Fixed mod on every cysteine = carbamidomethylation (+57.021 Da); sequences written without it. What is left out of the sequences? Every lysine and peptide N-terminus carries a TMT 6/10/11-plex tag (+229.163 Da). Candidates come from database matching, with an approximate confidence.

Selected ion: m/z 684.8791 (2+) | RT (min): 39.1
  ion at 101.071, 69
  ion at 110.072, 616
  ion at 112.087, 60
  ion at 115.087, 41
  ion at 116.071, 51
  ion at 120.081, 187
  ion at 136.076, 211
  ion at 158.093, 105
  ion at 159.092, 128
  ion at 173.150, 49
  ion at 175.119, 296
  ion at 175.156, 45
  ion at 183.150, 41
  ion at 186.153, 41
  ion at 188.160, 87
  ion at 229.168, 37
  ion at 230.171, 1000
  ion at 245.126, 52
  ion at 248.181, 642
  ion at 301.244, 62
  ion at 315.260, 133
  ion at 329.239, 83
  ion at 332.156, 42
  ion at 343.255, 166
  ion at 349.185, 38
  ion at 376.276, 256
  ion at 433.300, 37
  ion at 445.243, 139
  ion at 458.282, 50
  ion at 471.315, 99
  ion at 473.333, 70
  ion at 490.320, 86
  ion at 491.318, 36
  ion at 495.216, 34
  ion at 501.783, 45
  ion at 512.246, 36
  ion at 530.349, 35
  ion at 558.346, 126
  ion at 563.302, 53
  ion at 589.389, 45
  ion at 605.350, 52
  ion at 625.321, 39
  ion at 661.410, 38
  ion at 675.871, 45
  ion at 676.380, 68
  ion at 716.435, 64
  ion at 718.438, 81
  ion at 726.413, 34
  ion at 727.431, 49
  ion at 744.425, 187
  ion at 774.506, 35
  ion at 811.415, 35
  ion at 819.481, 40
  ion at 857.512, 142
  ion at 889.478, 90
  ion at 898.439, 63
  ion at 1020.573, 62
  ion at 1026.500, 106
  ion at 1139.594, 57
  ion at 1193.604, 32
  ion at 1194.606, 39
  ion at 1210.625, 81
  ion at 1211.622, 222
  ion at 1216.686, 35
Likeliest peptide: LQSWLYSSR (99%)
Chemical formula: C60[13C]4H98N15[15N]O17 | Monoisotopic mass: 1367.7400 Da | Mass error: +2.6 ppm | Bond coverage: 7 of 8 | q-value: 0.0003 | Protein: NADH dehydrogenase [ubiquinone] 1 alpha subcomplex subunit 10, mitochondrial (NDUFA10, O95299) | Precursor neutral mass: 1367.744 Da
Assignments:
  ion at 101.071, 69 = imm. Q
  ion at 110.072, 616 = ?
  ion at 112.087, 60 = imm. R-NH3
  ion at 115.087, 41 = ?
  ion at 116.071, 51 = ?
  ion at 120.081, 187 = ?
  ion at 136.076, 211 = imm. Y
  ion at 158.093, 105 = y1-NH3
  ion at 159.092, 128 = imm. W
  ion at 173.150, 49 = ?
  ion at 175.119, 296 = y1
  ion at 175.156, 45 = ?
  ion at 183.150, 41 = ?
  ion at 186.153, 41 = ?
  ion at 188.160, 87 = ?
  ion at 229.168, 37 = ?
  ion at 230.171, 1000 = cleaved tag
  ion at 245.126, 52 = y2-NH3
  ion at 248.181, 642 = ?
  ion at 301.244, 62 = ?
  ion at 315.260, 133 = a1
  ion at 329.239, 83 = ?
  ion at 332.156, 42 = y3-NH3
  ion at 343.255, 166 = b1
  ion at 349.185, 38 = y3
  ion at 376.276, 256 = ?
  ion at 433.300, 37 = ?
  ion at 445.243, 139 = ?
  ion at 458.282, 50 = ?
  ion at 471.315, 99 = b2
  ion at 473.333, 70 = ?
  ion at 490.320, 86 = ?
  ion at 491.318, 36 = ?
  ion at 495.216, 34 = y4-NH3
  ion at 501.783, 45 = ?
  ion at 512.246, 36 = y4
  ion at 530.349, 35 = a3
  ion at 558.346, 126 = b3
  ion at 563.302, 53 = ?
  ion at 589.389, 45 = ?
  ion at 605.350, 52 = ?
  ion at 625.321, 39 = y5
  ion at 661.410, 38 = ?
  ion at 675.871, 45 = precursor-H2O++
  ion at 676.380, 68 = ?
  ion at 716.435, 64 = a4
  ion at 718.438, 81 = ?
  ion at 726.413, 34 = b4-H2O
  ion at 727.431, 49 = ?
  ion at 744.425, 187 = b4
  ion at 774.506, 35 = ?
  ion at 811.415, 35 = y6
  ion at 819.481, 40 = ?
  ion at 857.512, 142 = b5
  ion at 889.478, 90 = ?
  ion at 898.439, 63 = y7
  ion at 1020.573, 62 = b6
  ion at 1026.500, 106 = y8
  ion at 1139.594, 57 = ?
  ion at 1193.604, 32 = ?
  ion at 1194.606, 39 = ?
  ion at 1210.625, 81 = ?
  ion at 1211.622, 222 = ?
  ion at 1216.686, 35 = ?

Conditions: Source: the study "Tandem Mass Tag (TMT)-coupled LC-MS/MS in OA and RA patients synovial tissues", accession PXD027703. The sample material stems from Homo sapiens. Digestion protease: trypsin. MS instrument: Q Exactive | fragmentation: HCD.